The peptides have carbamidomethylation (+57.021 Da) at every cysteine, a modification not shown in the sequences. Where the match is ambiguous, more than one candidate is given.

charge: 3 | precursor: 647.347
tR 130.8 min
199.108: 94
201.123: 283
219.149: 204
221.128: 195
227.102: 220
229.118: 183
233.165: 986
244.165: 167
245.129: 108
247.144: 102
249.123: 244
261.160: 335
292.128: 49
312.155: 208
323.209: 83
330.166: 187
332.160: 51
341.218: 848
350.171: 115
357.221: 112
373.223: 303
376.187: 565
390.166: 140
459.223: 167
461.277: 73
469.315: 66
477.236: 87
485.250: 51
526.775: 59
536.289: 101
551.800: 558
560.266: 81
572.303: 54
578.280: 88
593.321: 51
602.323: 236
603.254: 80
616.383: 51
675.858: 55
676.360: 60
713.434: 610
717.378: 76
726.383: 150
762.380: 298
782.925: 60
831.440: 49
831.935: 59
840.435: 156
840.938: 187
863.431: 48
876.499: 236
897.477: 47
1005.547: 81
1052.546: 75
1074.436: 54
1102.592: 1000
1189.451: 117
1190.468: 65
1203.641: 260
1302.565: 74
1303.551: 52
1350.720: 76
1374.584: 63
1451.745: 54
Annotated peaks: 244.165 y2 +PK | 341.218 y3 +P | 469.315 y4 +K | 616.383 y5 +F | 713.434 y6 +P | 357.221 y6^2+ | 876.499 y7 +Y | 1005.547 y8 +E | 1102.592 y9 +P | 551.800 y9^2+ | 1203.641 y10 +T | 602.323 y10^2+ | 1350.720 y11 +F | 675.858 y11^2+ | 1451.745 y12 +T | 726.383 y12^2+ | 782.925 y13^2+ +I | 840.435 y14^2+ +D | 261.160 b2 +FL | 376.187 b3 +D | 323.209 y3-H2O | 593.321 y10-H2O^2+ | 717.378 y12-H2O^2+ | 831.440 y14-H2O^2+ | 572.303 b5-H2O | 233.165 a2 | 199.108 int TP | 201.123 int LD-CO | 221.128 int TF-CO | 227.102 int PE | 229.118 int LD | 245.129 int PF | 249.123 int TF | 312.155 int DIT-H2O | 330.166 int DIT | 332.160 int TFT-H2O | 350.171 int TFT | 373.223 int PFK | 390.166 int PEY | 477.236 int DITF | 536.289 int YPFK | 762.380 int PEYPFK | 676.360 y11^2+ iso1 | 831.935 y14-H2O^2+ iso1 | 840.938 y14^2+ iso1
Potential peptides:
#1 FLDITFTPEYPFKPPK	0.99
Calculated monoisotopic mass: 1939.0131 Da
Share of listed intensity explained: 87%
Backbone bonds with an ion: 13 of 15
From protein: Ubiquitin-conjugating enzyme E2 E1 (UBE2E1, P51965)
Protein positions: 97-112
Species: Homo sapiens
Precursor neutral mass: 1939.019 Da

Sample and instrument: Species sampled: Homo sapiens. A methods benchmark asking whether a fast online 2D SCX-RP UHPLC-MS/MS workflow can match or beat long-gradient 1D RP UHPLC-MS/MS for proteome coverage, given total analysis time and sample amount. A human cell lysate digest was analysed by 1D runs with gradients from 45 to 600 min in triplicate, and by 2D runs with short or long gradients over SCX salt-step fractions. Sample conditions: run type: fraction series; material: cell lysate tryptic digest; method: 2D SCX-RP UHPLC-MS/MS, long gradients; fraction: SCX 100 mM salt step. Tandem mass spectra were obtained by HCD.